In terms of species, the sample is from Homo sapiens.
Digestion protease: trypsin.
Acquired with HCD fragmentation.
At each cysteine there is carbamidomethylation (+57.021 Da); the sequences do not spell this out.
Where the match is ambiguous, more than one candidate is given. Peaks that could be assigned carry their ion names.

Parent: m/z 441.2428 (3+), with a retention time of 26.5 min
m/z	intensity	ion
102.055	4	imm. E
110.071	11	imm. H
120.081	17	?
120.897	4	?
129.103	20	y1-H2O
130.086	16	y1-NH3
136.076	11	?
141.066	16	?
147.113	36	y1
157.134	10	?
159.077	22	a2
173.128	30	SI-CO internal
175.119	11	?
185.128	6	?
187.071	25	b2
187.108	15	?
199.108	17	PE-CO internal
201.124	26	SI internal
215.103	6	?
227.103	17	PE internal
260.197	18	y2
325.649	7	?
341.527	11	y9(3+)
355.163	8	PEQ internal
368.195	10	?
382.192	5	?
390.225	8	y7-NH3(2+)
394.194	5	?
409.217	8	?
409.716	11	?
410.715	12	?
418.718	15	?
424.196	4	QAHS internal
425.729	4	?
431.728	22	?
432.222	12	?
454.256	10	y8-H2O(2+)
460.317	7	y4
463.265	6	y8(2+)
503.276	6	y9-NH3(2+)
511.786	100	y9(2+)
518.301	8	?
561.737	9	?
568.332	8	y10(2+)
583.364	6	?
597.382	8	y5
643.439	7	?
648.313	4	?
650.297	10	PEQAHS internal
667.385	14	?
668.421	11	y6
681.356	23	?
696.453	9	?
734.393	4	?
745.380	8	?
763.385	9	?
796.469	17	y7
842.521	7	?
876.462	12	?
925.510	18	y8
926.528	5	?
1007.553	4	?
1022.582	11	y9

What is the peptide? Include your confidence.
ADLPEQAHSIIK (99%)